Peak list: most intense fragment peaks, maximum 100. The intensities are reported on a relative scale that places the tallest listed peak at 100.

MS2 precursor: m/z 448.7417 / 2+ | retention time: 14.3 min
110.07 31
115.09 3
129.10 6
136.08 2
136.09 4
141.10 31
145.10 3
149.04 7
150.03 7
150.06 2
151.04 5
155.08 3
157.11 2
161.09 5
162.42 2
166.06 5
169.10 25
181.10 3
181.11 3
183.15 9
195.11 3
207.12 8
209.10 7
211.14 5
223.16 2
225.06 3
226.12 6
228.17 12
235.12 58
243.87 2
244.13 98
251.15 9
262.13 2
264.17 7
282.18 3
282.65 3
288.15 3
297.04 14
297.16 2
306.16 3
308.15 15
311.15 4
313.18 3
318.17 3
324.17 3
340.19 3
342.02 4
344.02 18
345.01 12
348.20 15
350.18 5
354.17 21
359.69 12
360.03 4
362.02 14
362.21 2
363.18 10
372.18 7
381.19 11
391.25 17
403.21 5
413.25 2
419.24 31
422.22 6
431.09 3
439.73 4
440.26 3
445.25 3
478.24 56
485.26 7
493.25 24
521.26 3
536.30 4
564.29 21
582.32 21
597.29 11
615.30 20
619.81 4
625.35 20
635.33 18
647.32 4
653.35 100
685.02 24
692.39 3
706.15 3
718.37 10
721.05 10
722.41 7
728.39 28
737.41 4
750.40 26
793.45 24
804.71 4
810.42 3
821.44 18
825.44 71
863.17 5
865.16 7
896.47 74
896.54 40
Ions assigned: 244.13 (y3 +PAG) | 381.19 (y4 +H) | 478.24 (y5 +P) | 615.30 (y6 +H) | 308.15 (y6^2) | 728.39 (y7 +L) | 825.44 (y8 +P) | 169.10 (b2 +AP) | 282.18 (b3 +L) | 419.24 (b4 +H) | 653.35 (b6 +PH) | 750.40 (b7 +P) | 821.44 (b8 +A) | 226.12 (y3-H2O) | 363.18 (y4-H2O) | 264.17 (b3-H2O) | 141.10 (a2) | 391.25 (a4) | 625.35 (a6) | 722.41 (a7) | 793.45 (a8) | 439.73 (precursor-H2O^2) | 896.47 (precursor) | 183.15 (internal-PL-CO) | 207.12 (internal-HP-CO) | 211.14 (internal-PL) | 223.16 (internal-LH-CO) | 235.12 (internal-HP) | 251.15 (internal-LH) | 306.16 (internal-HPA) | 348.20 (internal-PLH) | 372.18 (internal-HPH) | 403.21 (internal-PHPA) | 485.26 (internal-LHPH) | 582.32 (internal-PLHPH) | 110.07 (immonium H)
Candidate peptides:
#1 APLHPHPAG	99%
Theoretical neutral mass: 895.4664 Da | Mass error: +2.7 ppm | Share of listed intensity explained: 67% | Backbone bonds with an ion: 8 of 8 | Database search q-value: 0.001 | From protein: Polymerase delta-interacting protein 3 (POLDIP3, Q9BY77) | Measured neutral mass: 895.469 Da | Residues whose order the peaks leave open: none

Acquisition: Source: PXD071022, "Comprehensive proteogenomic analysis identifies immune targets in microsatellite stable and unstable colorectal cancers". The sample under study is from Homo sapiens. Conditions of this sample: material: primary tumor tissue (colon); clinical group: colorectal adenocarcinoma; extract: HLA class I peptides (W6/32 immunoprecipitation). No enzymatic digestion preceded the measurement of these peptides. MS/MS acquired on Orbitrap Ascend.